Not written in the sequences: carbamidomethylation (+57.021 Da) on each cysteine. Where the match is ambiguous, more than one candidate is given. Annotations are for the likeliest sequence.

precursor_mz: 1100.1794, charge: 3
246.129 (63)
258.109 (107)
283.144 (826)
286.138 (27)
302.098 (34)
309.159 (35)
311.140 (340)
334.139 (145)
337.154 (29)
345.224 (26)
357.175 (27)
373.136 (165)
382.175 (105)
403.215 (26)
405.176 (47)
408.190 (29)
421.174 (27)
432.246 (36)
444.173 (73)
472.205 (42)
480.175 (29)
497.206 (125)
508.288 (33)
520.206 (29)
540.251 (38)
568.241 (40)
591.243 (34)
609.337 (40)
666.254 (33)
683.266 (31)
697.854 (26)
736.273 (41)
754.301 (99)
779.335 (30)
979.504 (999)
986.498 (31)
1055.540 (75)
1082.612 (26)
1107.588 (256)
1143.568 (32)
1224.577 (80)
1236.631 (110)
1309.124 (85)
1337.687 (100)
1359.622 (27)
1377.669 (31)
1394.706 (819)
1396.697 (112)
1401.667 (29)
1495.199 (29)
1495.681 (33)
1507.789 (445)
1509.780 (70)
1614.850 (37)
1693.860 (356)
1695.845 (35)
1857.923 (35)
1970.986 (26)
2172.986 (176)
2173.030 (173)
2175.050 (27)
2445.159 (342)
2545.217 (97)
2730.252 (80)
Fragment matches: 345.224 = y3 | 508.288 = y4 | 609.337 = y5 | 979.504 = y8 | 1107.588 = y9 | 1236.631 = y10 | 1337.687 = y11 | 1394.706 = y12 | 697.854 = y12(2+) | 1507.789 = y13 | 1693.860 = y14 | 1970.986 = y16 | 2173.030 = y18 | 1143.568 = y19(2+) | 2545.217 = y21 | 1401.667 = y24(2+) | 311.140 = b2 | 382.175 = b3 | 497.206 = b4 | 568.241 = b5 | 683.266 = b6 | 754.301 = b7 | 1377.669 = y12-NH3 | 283.144 = a2 | 258.109 = int ADA | 286.138 = int DAV | 302.098 = int DAD | 334.139 = int FAD | 357.175 = int ADAV | 373.136 = int ADAD | 405.176 = int FADA | 480.175 = int SDNY
ID: YFADADAVCISDNYWLGTEKPCLTYGLR
Confidence: 99%
Also possible: none
Modifications: only the fixed ones
Formula: C148H216N36O46S2
Bonds covered: 19 of 27
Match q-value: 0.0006
Protein: Peptidase M20 dimerisation domain-containing protein (BJF96_g7025, A0A2J8DQE1)
Position in protein: 184-211
Organism: Verticillium dahliae

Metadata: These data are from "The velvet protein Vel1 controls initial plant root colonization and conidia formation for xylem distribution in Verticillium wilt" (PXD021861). The sample derives from Verticillium dahliae JR2. Sample details: strain: JR2; material: mycelium; medium: potato dextrose medium; time: 72 h growth; extract: GFP-Trap affinity pull-down. Digestion protease: trypsin. Acquisition was done on Q Exactive HF. Processing: isotope clusters collapsed and converted to charge 1; other peaks left as measured.